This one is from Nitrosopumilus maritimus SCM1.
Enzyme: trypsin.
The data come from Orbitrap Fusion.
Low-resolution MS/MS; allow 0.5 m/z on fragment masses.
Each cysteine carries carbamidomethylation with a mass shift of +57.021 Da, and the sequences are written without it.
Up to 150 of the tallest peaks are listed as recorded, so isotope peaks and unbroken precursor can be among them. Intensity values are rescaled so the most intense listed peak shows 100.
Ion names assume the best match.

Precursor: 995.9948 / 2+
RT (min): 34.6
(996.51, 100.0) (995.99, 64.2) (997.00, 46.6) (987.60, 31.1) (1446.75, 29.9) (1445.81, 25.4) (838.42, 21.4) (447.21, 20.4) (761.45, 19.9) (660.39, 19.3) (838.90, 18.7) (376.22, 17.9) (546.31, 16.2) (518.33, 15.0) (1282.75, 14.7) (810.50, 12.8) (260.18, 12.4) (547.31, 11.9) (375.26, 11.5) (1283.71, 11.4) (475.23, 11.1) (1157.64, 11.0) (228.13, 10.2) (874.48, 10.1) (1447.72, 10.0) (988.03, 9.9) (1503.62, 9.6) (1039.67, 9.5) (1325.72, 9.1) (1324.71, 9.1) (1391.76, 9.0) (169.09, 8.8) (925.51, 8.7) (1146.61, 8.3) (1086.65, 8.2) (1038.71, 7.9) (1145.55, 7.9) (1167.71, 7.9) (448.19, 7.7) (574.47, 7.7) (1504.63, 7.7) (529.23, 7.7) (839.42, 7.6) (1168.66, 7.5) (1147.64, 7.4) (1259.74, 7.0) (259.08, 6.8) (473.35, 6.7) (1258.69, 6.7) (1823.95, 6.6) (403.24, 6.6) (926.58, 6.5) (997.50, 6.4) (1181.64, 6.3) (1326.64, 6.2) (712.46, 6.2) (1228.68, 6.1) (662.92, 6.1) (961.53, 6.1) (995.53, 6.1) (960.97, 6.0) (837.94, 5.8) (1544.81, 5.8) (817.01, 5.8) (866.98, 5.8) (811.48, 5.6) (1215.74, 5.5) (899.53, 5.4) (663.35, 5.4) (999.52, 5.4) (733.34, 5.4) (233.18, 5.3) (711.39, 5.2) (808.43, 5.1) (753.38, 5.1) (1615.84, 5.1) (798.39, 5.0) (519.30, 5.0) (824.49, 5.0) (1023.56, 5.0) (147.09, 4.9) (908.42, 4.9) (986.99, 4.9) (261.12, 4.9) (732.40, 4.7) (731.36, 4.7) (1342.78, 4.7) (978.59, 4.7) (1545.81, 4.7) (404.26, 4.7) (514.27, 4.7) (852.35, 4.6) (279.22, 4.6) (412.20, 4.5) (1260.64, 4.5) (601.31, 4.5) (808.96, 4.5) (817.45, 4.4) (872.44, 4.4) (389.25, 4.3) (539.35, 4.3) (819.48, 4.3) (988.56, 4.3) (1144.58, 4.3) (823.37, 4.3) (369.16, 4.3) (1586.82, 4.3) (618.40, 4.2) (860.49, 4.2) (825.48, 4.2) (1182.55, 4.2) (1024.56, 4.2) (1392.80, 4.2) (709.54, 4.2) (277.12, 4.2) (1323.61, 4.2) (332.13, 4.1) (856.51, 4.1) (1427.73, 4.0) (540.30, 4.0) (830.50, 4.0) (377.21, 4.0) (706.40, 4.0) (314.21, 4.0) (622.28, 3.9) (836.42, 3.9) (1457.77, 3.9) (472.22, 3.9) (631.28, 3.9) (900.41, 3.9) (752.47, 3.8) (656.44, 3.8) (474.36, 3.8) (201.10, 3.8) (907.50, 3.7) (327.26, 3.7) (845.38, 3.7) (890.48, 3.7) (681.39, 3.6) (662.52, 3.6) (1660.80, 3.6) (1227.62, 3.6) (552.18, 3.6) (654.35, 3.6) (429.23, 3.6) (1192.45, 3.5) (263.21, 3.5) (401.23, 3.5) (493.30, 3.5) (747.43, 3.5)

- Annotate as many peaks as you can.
  147.09: y1 +K | 260.18: y2 +L | 473.35: y4 +NV | 574.47: y5 +T | 711.39: y6 +H | 810.50: y7 +V | 925.51: y8 +D | 1038.71: y9 +L | 1167.71: y10 +E | 1282.75: y11 +D | 1445.81: y12 +Y | 1544.81: y13 +V | 830.50: y14^2+ +D | 169.09: b2 +AP | 332.13: b3 +Y | 447.21: b4 +D | 546.31: b5 +V | 824.49: b7 +YD | 907.50: y8-18 | 1427.73: y12-18 | 314.21: b3-18 | 429.23: b4-18 | 518.33: a5 | 681.39: a6 | 986.99: precursor-18^2+ | 448.19: b4 13C | 811.48: y7 13C | 926.58: y8 13C | 1283.71: y11 13C | 1545.81: y13 13C

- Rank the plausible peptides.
    APYDVYDELDVHTNVLK | firm, 99%